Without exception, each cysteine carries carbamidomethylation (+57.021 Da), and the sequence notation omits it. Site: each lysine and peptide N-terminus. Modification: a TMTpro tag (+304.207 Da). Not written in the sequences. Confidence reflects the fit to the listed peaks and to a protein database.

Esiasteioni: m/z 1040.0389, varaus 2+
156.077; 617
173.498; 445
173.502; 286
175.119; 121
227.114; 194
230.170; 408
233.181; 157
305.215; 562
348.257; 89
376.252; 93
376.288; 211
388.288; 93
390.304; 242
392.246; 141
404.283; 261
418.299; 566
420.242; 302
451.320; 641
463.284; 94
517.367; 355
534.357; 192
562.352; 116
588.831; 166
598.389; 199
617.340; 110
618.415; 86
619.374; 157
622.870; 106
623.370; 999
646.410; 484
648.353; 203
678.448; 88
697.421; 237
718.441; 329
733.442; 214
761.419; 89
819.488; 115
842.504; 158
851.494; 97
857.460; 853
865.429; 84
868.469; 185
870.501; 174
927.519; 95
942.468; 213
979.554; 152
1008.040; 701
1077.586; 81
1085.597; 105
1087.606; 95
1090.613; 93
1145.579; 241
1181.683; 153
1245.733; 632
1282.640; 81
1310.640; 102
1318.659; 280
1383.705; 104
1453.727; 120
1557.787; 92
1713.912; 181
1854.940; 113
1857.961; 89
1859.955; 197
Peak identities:
  451.320 y1 +K
  761.419 y3 +YM(ox)
  418.299 b1 +L
  517.367 b2 +V
  646.410 b3 +E
  733.442 b4 +S
  870.501 b5 +H
  927.519 b6 +G
  1318.659 b9 +FED
  534.357 y2-64
  697.421 y3-64
  1145.579 y7-64
  1282.640 y8-64
  390.304 a1
  618.415 a3
  842.504 a5
  1008.040 p-64^2
  305.215 cleaved tag
Candidates, best first:
#1 LVESHGFEDYM(ox)K, 99%
Mods: oxidation on M11 | Formula: C81[13C]14H145N17[15N]4O28S | Bond coverage: 8 of 11 | From protein: Fatty acid-binding protein 5 (Fabp5, P55053) | Measured neutral mass: 2078.063 Da | Order not fixed by the main ion series: F7-D9, Y10-M11

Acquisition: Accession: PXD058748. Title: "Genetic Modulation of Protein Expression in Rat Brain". The sample under study is from Rattus norvegicus. The sample: material: whole brain. The peptides come from proteins digested with trypsin. The spectra come from Orbitrap Fusion, and fragmentation was by HCD.